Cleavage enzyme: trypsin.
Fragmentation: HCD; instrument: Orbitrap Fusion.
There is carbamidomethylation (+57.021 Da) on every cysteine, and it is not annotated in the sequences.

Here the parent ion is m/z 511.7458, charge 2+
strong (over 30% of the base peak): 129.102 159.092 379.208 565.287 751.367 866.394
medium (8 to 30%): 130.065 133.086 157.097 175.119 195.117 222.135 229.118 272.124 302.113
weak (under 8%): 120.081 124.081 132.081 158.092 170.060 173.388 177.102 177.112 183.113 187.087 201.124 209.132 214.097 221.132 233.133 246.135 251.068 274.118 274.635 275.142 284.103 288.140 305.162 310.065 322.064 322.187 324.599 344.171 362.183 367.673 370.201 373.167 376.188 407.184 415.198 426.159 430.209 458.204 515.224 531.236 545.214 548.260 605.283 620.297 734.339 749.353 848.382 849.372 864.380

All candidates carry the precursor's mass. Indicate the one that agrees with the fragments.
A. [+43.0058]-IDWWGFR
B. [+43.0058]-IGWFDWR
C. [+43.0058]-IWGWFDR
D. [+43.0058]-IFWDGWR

[+43.0058]-IDWWGFR, labeled A. Number of matched b and y ions: 10 for A, 4 for B, 4 for C and 5 for D.

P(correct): 85%
Peak annotations: 175.119 = y1 +R | 322.187 = y2 +F | 379.208 = y3 +G | 565.287 = y4 +W | 751.367 = y5 +W | 376.188 = y5++ | 866.394 = y6 +D | 157.097 = b1 +[+43.0058]-I | 272.124 = b2 +D | 458.204 = b3 +W | 158.092 = y1-NH3 | 305.162 = y2-NH3 | 362.183 = y3-NH3 | 548.260 = y4-NH3 | 274.635 = y4-NH3++ | 734.339 = y5-NH3 | 367.673 = y5-NH3++ | 849.372 = y6-NH3 | 129.102 = a1 | 430.209 = a3 | 274.118 = DW-CO internal | 302.113 = DW internal | 373.167 = WW internal | 545.214 = DWWG internal | 120.081 = imm. F | 159.092 = imm. W